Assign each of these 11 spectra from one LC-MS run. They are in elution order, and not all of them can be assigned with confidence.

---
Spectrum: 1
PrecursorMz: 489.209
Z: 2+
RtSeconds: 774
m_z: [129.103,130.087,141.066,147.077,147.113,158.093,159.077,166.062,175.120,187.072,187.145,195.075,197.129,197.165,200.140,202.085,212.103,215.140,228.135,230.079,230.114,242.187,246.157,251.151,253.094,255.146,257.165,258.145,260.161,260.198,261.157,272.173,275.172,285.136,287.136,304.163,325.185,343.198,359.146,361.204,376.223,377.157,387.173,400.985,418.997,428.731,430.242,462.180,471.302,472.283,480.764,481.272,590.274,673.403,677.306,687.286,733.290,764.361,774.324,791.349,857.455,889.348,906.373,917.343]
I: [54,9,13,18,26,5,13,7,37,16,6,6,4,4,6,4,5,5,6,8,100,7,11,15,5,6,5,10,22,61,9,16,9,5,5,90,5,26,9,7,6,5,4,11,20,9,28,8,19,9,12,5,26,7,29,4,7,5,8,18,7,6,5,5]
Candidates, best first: not identified

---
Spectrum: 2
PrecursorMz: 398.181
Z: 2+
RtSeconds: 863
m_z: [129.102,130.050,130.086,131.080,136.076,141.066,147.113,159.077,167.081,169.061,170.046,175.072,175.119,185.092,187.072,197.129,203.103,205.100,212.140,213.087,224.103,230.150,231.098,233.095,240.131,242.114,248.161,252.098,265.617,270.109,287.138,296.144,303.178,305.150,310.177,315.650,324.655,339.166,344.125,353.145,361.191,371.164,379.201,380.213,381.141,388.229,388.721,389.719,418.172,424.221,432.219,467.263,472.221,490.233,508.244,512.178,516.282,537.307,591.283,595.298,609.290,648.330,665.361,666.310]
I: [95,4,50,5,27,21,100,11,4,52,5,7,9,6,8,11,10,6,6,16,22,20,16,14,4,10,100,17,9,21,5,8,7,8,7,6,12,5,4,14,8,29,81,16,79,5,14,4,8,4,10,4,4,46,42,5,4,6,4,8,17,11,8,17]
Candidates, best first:
#1 ESAEMTK 90%
Modified residues: none
Bonds covered: 5 of 6
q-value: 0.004
Species: Dicentrarchus labrax
What each peak is: 147.11 is y1 | 248.16 is y2 | 129.10 is y1-H2O | 379.20 is y3 | 130.09 is y1-NH3 | 490.23 is y4-H2O | 508.24 is y4 | 141.07 is int. SA-H2O | 270.11 is b3-H2O | 230.15 is y2-H2O | 666.31 is y6 | 233.10 is int. MT | 324.66 is y6-H2O++ | 159.08 is int. SA | 361.19 is y3-H2O | 205.10 is int. MT-CO | 131.08 is int. SA-CO

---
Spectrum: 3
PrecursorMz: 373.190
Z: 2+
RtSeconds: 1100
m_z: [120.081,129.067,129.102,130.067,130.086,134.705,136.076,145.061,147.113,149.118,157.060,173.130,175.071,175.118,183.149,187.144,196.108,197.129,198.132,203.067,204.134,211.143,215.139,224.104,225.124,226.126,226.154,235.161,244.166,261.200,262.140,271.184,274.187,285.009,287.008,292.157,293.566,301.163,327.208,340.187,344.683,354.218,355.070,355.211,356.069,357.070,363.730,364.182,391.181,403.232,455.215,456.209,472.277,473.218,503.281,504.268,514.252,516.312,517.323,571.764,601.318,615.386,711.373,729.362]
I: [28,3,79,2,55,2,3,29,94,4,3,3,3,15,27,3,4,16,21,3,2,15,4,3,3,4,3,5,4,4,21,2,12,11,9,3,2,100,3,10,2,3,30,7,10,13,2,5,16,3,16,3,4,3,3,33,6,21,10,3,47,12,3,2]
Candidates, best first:
#1 GSPLEDK 95%
Modified residues: none
Bonds covered: 6 of 6
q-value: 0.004
What each peak is: 301.16 is y5++ | 147.11 is y1 | 129.10 is y1-H2O | 130.09 is y1-NH3 | 601.32 is y5 | 504.27 is y4 | 145.06 is b2 | 183.15 is int. PL-CO | 262.14 is y2 | 391.18 is y3 | 455.22 is int. PLED | 211.14 is int. PL | 340.19 is int. PLE | 364.18 is precursor-H2O++ | 292.16 is y5-H2O++ | 224.10 is b3-H2O | 344.68 is y6++

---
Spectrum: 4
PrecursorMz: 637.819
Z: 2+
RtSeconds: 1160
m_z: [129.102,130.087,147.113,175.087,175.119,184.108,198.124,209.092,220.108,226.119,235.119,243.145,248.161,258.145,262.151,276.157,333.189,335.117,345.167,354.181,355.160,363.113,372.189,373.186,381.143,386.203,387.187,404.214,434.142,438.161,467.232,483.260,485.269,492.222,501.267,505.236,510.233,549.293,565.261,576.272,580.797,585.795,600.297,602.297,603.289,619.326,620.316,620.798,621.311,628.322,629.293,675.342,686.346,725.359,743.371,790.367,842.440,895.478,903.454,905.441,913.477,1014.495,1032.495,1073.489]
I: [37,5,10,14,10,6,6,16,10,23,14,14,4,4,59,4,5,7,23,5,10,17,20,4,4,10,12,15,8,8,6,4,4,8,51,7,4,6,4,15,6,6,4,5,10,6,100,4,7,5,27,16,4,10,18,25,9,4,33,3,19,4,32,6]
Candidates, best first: not identified

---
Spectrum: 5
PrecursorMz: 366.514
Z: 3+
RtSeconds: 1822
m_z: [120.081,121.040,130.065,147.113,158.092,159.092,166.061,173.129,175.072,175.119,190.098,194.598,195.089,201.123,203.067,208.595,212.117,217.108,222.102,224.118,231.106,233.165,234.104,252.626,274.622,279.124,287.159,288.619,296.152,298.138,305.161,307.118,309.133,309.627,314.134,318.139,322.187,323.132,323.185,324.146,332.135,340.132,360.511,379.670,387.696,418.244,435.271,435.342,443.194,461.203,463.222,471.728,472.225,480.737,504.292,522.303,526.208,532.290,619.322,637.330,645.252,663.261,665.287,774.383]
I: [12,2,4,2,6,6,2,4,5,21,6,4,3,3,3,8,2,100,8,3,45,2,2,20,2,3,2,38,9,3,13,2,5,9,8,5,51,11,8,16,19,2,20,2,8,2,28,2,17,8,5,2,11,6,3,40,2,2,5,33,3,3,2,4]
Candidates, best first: no peptide assigned

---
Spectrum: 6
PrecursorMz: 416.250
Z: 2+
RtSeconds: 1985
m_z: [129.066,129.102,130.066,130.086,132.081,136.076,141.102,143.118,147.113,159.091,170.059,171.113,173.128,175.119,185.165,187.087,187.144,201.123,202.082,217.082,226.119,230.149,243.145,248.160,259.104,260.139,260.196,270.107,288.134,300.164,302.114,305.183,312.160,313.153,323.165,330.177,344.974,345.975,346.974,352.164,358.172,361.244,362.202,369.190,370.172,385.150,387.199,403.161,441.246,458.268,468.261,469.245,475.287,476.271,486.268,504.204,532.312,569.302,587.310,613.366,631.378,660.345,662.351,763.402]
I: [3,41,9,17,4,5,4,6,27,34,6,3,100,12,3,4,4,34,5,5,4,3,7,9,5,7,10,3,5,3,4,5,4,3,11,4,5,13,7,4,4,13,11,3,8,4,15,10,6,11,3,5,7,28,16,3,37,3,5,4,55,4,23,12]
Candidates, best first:
#1 SLVGLGGTK 98%
Modified residues: none
Bonds covered: 7 of 8
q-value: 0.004
Species: Homo sapiens
What each peak is: 173.13 is a2 | 631.38 is y7 | 129.10 is y1-H2O | 532.31 is y6 | 201.12 is b2 | 147.11 is y1 | 130.09 is y1-NH3 | 362.20 is y4 | 458.27 is y5-NH3 | 248.16 is y2 | 475.29 is y5 | 143.12 is int. GL-CO | 305.18 is y3 | 613.37 is y7-H2O | 230.15 is y2-H2O | 171.11 is int. GL
Likely interfering peptide: KNSGVTWDTLK (3+), giving 243.15 is b2 | 260.20 is y2 | 330.18 is b3 | 361.24 is y3 | 387.20 is b4 | 476.27 is y4 | 486.27 is b5 | 587.31 is b6 | 662.35 is y5 | 763.40 is y6

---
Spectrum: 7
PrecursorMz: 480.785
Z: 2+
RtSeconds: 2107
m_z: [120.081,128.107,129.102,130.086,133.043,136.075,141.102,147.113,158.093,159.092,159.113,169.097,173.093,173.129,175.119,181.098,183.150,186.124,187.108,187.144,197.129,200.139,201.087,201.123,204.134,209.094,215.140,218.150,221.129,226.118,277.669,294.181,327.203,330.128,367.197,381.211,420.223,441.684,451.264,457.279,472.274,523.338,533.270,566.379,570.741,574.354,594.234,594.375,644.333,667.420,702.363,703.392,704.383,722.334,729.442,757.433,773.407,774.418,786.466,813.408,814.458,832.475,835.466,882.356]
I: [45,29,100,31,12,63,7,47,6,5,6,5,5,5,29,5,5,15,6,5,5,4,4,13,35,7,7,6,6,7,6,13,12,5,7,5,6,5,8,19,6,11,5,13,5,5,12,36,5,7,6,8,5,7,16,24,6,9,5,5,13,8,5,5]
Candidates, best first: no confident match

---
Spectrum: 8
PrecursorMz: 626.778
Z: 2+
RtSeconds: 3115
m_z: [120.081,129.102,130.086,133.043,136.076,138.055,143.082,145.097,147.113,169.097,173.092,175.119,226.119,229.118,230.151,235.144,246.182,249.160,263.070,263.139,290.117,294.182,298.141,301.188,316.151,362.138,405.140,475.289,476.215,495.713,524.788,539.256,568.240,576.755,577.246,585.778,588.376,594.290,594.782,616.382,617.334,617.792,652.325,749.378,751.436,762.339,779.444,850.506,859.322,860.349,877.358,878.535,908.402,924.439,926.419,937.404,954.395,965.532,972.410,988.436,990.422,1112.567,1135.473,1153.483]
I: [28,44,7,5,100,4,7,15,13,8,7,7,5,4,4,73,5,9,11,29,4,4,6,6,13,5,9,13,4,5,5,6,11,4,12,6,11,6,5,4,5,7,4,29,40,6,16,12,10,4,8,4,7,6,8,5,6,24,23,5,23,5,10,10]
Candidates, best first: not identified

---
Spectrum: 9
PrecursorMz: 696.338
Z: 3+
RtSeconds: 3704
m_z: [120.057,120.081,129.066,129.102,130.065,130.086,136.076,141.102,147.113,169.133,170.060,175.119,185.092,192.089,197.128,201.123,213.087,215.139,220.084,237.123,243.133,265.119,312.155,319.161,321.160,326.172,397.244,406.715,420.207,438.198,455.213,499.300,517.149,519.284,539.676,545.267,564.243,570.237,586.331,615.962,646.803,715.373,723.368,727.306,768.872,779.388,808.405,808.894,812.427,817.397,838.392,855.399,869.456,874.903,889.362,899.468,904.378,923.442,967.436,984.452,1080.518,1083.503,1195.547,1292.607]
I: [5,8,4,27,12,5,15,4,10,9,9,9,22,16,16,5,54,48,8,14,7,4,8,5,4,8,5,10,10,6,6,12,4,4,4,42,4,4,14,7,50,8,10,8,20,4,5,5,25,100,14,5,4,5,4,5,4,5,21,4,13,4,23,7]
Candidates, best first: no confident match

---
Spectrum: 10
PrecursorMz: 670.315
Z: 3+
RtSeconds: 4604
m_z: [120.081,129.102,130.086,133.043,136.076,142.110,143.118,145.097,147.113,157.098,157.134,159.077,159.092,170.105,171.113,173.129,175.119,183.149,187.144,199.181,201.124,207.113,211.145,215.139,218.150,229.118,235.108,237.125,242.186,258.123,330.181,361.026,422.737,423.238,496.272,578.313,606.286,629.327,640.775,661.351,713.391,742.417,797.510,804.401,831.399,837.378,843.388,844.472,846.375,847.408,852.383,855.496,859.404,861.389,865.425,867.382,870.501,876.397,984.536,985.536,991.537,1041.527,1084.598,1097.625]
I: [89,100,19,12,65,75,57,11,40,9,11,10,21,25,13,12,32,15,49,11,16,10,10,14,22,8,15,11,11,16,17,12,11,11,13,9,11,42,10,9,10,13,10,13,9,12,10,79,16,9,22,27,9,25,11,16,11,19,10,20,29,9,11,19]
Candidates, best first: unidentified

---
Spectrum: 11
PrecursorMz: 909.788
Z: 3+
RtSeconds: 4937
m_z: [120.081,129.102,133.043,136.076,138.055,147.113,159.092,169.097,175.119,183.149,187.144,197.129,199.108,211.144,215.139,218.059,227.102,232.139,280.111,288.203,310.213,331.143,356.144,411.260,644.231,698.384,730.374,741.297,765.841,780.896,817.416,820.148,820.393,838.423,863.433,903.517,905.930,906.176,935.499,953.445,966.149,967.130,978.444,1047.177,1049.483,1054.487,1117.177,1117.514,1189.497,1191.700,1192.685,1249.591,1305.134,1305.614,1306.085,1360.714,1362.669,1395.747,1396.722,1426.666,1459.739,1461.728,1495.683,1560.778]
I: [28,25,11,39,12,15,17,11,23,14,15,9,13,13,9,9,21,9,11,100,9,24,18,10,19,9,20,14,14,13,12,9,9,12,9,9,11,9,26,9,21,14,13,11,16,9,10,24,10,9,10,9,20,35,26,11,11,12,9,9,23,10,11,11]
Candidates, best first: no peptide assigned

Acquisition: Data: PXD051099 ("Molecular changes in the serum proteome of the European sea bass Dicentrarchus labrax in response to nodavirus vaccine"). Material from Dicentrarchus labrax was analysed. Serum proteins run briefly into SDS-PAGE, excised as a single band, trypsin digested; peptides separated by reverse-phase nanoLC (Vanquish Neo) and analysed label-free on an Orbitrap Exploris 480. The peptides come from proteins digested with trypsin. Instrument = Orbitrap Exploris 480.